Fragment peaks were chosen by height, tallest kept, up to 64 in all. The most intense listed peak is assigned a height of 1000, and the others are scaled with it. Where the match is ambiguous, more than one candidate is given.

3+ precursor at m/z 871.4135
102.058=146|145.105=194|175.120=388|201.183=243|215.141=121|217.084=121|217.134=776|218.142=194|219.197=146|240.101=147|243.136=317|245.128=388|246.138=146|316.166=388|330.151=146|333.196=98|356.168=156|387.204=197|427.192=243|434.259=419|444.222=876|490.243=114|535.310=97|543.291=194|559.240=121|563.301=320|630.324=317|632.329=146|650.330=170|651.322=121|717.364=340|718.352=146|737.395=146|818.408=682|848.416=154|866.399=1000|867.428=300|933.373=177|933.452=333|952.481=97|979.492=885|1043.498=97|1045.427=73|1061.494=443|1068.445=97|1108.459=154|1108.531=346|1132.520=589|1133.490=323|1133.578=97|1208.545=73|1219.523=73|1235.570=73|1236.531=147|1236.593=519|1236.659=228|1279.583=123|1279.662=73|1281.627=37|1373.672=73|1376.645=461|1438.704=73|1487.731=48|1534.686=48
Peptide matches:
1) [iTRAQ8plex]-EESSELEQPFAQDTSSVGPDR (prob. 0.99)
Elemental formula: C102[13C]7H170N29[15N]O44
Calculated mass: 2611.2192 Da
Mass error: -0.2 ppm
Measured neutral mass: 2611.219 Da
Explained peaks:
mz,ion
175.120,y1
215.141,int(EL-CO)
217.084,int(ES)
217.134,int(PF-CO)
243.136,int(EL)
245.128,int(PF)
316.166,int(PFA)
387.204,y3
427.192,y4-NH3
434.259,b1
444.222,y4
535.310,a2
543.291,y5
563.301,b2
630.324,y6
632.329,b3-H2O
650.330,b3
717.364,y7
818.408,y8
866.399,b5
979.492,b6
1061.494,y10
1108.531,b7
1132.520,y11
1236.593,b8
1279.583,y12
1376.645,y13

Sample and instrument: Organism of origin: Homo sapiens. The sample: strain: Calu-3; material: cells. Protease for the digest: trypsin. Note that the instrument was TripleTOF 5600.